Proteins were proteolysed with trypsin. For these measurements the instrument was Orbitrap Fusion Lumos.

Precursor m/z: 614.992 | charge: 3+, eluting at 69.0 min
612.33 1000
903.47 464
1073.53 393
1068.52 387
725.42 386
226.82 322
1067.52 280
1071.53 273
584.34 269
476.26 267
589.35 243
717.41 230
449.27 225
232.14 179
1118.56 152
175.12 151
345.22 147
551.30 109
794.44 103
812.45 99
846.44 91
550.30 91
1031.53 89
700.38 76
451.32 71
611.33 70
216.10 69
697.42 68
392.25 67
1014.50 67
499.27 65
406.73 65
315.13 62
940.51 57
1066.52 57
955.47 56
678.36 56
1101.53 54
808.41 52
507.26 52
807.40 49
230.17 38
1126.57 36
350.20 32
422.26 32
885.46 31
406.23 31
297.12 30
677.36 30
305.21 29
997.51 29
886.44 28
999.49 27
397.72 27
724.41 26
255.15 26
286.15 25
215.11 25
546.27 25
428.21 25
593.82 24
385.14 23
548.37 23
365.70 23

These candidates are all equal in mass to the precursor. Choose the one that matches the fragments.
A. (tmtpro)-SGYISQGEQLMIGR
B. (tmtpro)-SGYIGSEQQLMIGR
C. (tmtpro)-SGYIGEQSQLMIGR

It is A, (tmtpro)-SGYISQGEQLMIGR.

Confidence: very strong, 99%
Fragment annotation: 175.12 y1, 215.11 y2-NH3, 216.10 int SQ, 232.14 y2, 297.12 int QGE-H2O, 305.21 cleaved tag, 315.13 int QGE, 345.22 y3, 392.25 b1, 428.21 int GEQL, 449.27 b2, 476.26 y4, 507.26 y9-H2O++, 584.34 a3, 589.35 y5, 612.33 b3, 697.42 a4, 700.38 y6-NH3, 717.41 y6, 725.42 b4, 794.44 b5-H2O, 812.45 b5, 846.44 y7, 885.46 y8-H2O, 886.44 y8-NH3, 903.47 y8, 940.51 b6, 1014.50 y9-NH3, 1031.53 y9, 1101.53 y10-NH3, 1118.56 y10, 1126.57 b8